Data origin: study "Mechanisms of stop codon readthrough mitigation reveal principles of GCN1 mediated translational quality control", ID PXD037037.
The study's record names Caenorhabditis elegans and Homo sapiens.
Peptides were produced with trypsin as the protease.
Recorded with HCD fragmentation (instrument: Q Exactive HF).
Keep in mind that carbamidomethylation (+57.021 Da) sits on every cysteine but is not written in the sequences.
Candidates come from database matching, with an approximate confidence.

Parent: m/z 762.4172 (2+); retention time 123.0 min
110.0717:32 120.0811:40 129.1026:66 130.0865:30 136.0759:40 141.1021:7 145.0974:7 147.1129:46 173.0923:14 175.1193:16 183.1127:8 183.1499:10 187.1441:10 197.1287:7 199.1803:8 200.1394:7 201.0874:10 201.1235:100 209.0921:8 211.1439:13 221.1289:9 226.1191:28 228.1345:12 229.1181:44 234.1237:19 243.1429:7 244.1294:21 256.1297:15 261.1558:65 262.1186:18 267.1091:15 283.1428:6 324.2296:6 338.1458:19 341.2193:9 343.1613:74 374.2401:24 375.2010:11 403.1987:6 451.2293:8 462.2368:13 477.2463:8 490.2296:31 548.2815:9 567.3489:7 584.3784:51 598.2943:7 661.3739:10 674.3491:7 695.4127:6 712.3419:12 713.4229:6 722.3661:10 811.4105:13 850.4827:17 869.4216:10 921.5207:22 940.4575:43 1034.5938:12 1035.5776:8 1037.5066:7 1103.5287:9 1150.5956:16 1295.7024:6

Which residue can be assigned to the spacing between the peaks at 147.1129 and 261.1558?
Between the peaks lies a gap of 114.0429, matching asparagine (N), for which the residue mass is 114.0429.

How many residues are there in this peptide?
It has 13 residues.

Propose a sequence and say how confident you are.
1. DINFLAHEPIINK | 99%

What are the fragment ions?
a2 (201.1235), b3 (343.1613), y1-H2O (129.1026), y2 (261.1558), y5 (584.3784), y1 (147.1129), b2 (229.1181), b8 (940.4575), Imm-F (120.0811), Imm-H (110.0717), b4 (490.2296), y1-NH3 (130.0865), y3 (374.2401), y8 (921.5207), y2-NH3 (244.1294), int. NF-CO (234.1237), int. AHE (338.1458), int. NF (262.1186), y7 (850.4827), b10 (1150.5956), int. HE (267.1091), a4 (462.2368), int. PI (211.1439), b7 (811.4105), int. IN (228.1345), y9 (1034.5938), int. INF (375.2010), int. PI-CO (183.1499), int. IIN (341.2193), int. LAHE (451.2293), int. HEPI (477.2463), int. IN-CO (200.1394), y5-NH3 (567.3489), b9 (1037.5066), b6 (674.3491), y6 (713.4229), int. PII (324.2296), y11 (1295.7024), y6-H2O (695.4127)

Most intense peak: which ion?
The peak at m/z 201.1235 belongs to a2, i.e. the first 2 residues (DI), charge 1+, minus CO.